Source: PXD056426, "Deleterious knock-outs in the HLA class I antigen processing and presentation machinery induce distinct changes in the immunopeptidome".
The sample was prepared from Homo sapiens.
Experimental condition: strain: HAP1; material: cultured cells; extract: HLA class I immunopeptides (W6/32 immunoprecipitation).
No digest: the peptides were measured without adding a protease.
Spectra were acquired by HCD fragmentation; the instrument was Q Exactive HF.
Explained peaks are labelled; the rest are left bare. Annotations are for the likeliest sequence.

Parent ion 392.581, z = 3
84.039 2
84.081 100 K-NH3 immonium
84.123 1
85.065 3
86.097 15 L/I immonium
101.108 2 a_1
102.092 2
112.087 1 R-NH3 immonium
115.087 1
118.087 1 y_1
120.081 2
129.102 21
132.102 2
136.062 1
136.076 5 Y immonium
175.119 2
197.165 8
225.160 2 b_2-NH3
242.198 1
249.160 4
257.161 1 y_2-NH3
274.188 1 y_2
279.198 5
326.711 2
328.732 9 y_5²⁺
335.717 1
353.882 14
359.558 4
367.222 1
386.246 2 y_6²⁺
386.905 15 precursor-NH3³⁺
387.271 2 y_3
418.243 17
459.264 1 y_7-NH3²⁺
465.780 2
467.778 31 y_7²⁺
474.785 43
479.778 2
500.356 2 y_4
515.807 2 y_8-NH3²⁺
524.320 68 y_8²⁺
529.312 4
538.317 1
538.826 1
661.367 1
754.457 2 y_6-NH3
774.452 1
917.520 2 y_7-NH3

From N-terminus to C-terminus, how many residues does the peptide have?
Length: 9 residues.

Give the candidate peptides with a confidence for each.
KLYDRILRV, probability 99%

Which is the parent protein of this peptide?
Calsyntenin-3 (CLSTN3, Q9BQT9), residues 158 to 166.